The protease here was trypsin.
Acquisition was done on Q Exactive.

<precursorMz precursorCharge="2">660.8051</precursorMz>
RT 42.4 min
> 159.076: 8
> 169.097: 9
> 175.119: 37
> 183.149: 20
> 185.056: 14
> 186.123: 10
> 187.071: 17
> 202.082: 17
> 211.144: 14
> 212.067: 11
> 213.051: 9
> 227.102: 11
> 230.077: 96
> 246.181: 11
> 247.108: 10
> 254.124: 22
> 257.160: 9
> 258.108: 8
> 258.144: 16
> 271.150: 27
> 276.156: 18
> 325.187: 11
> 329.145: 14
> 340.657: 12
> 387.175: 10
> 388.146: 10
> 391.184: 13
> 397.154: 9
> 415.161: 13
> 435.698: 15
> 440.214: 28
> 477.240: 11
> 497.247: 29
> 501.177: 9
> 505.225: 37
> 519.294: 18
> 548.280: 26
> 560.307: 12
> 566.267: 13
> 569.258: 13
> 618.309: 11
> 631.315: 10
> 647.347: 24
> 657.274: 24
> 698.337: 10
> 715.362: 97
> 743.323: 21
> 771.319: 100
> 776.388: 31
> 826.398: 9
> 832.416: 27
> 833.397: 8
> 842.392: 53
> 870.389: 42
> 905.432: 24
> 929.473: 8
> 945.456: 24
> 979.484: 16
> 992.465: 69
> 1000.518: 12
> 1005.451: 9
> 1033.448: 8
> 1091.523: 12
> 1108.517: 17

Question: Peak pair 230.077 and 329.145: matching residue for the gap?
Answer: Observed 99.068, residue mass 99.068, matched to valine (V).

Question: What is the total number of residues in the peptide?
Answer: 12 amino acid residues.

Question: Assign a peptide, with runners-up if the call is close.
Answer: DNVSEEVANSTR, probability 0.99

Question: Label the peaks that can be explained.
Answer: b2 = 230.077, y9 = 992.465, y1 = 175.119, y7 = 776.388, y5 = 548.280, y8 = 905.432, y6 = 647.347, a2 = 202.082, b3 = 329.145, y10 = 1091.523, b2-H2O = 212.067, y4 = 477.240, b2-NH3 = 213.051

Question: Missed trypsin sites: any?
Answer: Zero missed sites.

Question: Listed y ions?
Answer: y1, y4, y5, y6, y7, y8, y9 and y10.